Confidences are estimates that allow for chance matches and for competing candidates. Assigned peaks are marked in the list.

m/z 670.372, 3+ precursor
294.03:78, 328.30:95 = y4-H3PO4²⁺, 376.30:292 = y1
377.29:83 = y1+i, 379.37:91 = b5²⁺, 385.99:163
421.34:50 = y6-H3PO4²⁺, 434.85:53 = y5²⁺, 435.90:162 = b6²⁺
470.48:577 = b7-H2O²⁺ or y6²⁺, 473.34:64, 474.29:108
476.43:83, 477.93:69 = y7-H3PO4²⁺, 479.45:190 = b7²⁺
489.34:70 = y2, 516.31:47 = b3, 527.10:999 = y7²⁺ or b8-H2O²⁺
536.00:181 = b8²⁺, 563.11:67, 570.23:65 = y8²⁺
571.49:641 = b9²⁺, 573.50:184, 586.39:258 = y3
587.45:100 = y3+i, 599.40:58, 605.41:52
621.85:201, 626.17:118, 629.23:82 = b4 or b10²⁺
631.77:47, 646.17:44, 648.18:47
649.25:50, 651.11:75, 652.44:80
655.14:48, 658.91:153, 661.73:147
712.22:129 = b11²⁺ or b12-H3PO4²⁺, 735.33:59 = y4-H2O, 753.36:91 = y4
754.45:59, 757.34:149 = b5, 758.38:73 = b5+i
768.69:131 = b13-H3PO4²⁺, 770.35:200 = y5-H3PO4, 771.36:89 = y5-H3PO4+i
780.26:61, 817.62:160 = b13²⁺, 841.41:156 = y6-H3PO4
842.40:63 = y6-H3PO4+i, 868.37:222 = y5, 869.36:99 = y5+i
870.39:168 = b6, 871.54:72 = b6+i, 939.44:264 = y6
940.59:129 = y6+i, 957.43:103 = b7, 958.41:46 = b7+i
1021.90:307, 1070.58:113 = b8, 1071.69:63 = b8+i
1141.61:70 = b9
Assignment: [+229.1629]-AQSLQLSLADS[+79.9663]PLK[+229.1629] - 0.99
Mods: a TMT 6/10/11-plex tag on the N-terminus, phosphorylation on S11 and a TMT 6/10/11-plex tag on K14
Molecular formula: C80[13C]8H152N19[15N]2O29P
Backbone bonds with an ion: 10 of 13
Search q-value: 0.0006
Protein match: Coiled-coil domain-containing protein 71 (CCDC71, Q8IV32)
Protein positions: 198-211
Protein's organism: Homo sapiens

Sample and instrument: Source organism: Homo sapiens. Recorded for this sample: strain: HEK293T; material: cells; extract: phosphopeptide enrichment (Fe-NTA); fraction: 6. The digestion used trypsin. Note that the data were acquired on Orbitrap Fusion Lumos with CID fragmentation. Low-resolution MS/MS; allow 0.5 m/z on fragment masses.